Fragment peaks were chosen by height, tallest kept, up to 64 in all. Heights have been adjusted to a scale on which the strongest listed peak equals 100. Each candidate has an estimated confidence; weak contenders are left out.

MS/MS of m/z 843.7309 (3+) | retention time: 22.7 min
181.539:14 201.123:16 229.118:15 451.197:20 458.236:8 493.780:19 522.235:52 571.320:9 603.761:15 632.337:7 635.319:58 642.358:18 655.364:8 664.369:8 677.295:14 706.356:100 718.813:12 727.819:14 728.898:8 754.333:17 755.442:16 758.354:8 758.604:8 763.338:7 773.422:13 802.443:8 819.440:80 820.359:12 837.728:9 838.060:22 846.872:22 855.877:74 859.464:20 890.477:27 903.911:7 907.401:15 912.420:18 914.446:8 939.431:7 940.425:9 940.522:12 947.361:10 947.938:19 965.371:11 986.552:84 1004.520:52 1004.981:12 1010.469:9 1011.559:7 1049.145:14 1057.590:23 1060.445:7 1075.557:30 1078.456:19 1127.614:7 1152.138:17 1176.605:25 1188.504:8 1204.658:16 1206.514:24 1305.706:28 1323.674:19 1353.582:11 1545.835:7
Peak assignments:
| m/z | ion |
|---|---|
| 706.36 | y6 |
| 819.44 | y7 |
| 855.88 | b15++ |
| 635.32 | y5 |
| 1004.52 | y9 |
| 522.24 | y4 |
| 1075.56 | y10 |
| 890.48 | y8 |
| 1176.61 | y11 |
| 1206.51 | b10 |
| 838.06 | precursor-NH3+++ |
| 846.87 | b15-H2O++ |
| 451.20 | y3 |
| 947.94 | b17++ |
| 1323.67 | y12 |
| 1078.46 | b9 |
| 642.36 | y6-CH4SO |
| 912.42 | b16++ |
| 754.33 | b13-H2O++ |
| 755.44 | y7-CH4SO |
| 603.76 | b10++ |
| 677.30 | b11++ |
| 727.82 | b12++ |
| 940.52 | y9-CH4SO |
| 820.36 | b14++ |
| 718.81 | b12-H2O++ |
| 1353.58 | b11 |
| 965.37 | b8 |
| 947.36 | b8-H2O |
| 571.32 | y5-CH4SO |
| 837.73 | precursor-H2O+++ |
| 1188.50 | b10-H2O |
| 458.24 | y4-CH4SO |
| 1011.56 | y10-CH4SO |
| 763.34 | b13++ |
| 1060.45 | b9-H2O |
| 939.43 | b17-NH3++ |
| 903.91 | b16-NH3++ |
Rank 1: EGMTKEEC(+57.02)LQFTANALALAM(+15.99)ER
Est. probability: 99%
Modifications: carbamidomethylation on C8 and oxidation on M20; Precursor error: -0.0 ppm; Explained intensity: 69%; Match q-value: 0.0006; Protein match: Proteasome subunit beta type-6 (PSMB6, P28072); Taxon: Homo sapiens; Stretches of unproven order: E1-C8, M20-R22

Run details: The material is from Homo sapiens. The sample: treatment: in situ SDA crosslinking with UV; fraction: SEC fraction 5. Enzyme used for proteolysis: trypsin. Acquisition instrument: Orbitrap Eclipse.